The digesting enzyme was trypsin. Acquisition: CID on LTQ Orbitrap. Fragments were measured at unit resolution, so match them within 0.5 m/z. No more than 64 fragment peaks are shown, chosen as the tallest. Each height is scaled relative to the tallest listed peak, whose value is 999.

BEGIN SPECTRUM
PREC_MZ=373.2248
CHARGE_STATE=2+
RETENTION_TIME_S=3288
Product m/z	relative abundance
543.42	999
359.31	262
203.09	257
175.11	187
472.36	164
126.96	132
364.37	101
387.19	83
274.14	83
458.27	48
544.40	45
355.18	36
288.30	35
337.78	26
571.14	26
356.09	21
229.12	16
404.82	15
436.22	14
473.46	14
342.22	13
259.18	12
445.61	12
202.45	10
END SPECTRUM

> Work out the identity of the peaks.
y1 or a2 175.11 | b2 203.09 | b3 274.14 | y2 288.30 | y6 2+ 337.78 | y3 359.31 | prec-H2O 2+ 364.37 | b4 387.19 | b5 458.27 | y4 472.36 | y4 isotope 473.46 | y5 543.42 | y5 isotope 544.40

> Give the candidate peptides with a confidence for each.
AMALALR (confidence 99%)

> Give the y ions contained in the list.
y2, y3, y4, y5 and y6.

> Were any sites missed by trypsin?
No missed cleavages.